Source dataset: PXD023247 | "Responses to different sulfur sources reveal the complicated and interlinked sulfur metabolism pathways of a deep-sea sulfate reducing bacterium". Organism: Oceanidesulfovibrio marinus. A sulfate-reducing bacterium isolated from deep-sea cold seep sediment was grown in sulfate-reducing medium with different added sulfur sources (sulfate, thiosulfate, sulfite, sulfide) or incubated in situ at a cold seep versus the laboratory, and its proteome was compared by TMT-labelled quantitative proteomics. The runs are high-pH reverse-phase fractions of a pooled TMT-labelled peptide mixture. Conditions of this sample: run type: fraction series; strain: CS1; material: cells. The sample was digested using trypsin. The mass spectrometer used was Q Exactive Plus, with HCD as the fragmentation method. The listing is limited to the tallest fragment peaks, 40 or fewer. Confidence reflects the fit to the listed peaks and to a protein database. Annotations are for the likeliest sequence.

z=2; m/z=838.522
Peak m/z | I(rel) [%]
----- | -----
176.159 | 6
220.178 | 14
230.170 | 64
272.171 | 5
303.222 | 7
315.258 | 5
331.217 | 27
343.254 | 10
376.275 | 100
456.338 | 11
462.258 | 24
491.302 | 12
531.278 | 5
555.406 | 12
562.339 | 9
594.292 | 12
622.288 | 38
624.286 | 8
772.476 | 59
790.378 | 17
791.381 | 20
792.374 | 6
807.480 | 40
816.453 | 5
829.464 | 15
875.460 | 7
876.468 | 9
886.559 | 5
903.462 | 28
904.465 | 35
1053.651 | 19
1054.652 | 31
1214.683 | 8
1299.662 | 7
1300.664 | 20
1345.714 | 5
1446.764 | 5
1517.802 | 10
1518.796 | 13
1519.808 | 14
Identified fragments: 230.17 -> cleaved tag, 315.26 -> a1, 343.25 -> b1, 376.28 -> y1, 456.34 -> b2, 555.41 -> b3, 807.48 -> y6
Candidates:
- (+229.16)-ILVINSGSSSIK(+229.16) (0.90)
Mods: a TMT 6/10/11-plex tag on the N-terminus and a TMT 6/10/11-plex tag on K12
Share of listed intensity explained: 32%
Bond coverage: 5 of 11
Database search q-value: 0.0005
From protein: Acetate kinase (ackA, A0A6P1ZHA9)
Residues: 3-14
Residues the ladder does not order: I4-S6, G7-I11